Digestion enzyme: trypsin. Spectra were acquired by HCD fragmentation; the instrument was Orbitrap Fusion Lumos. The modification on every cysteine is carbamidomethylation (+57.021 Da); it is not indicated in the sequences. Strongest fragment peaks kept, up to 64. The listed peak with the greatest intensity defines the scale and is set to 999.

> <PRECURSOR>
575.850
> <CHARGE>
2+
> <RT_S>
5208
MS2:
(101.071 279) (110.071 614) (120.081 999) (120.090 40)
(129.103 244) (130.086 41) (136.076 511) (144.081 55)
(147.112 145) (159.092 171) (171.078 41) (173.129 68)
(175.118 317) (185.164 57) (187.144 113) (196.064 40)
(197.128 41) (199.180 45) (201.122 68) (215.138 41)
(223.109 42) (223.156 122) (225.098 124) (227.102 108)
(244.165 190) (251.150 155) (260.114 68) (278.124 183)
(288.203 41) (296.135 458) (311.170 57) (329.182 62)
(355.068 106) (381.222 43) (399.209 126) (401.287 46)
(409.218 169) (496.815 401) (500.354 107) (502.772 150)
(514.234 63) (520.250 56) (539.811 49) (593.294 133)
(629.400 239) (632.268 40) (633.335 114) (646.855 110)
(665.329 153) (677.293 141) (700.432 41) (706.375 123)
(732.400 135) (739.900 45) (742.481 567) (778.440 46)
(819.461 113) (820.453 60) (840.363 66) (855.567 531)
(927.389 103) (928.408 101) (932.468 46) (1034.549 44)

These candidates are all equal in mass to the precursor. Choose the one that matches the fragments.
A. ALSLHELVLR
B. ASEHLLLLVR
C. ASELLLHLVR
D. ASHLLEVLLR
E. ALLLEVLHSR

D - ASHLLEVLLR. Compare the matched b and y ions: 4 for A, 3 for B, 2 for C, 10 for D and 2 for E.

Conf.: confident, 99%
Peaks accounted for:
y1: 175.118
y2: 288.203
y3: 401.287
y4: 500.354
y5: 629.400
y6: 742.481
y7: 855.567
y8++: 496.815
b3: 296.135
b4: 409.218
b3-H2O: 278.124
b6-H2O: 633.335
b7-H2O: 732.400
a4: 381.222
immonium H: 110.071
Probably co-isolated: QSATDFFSYYDSHR (3+), giving y3 399.209, y4 514.234, y6 840.363, y7 927.389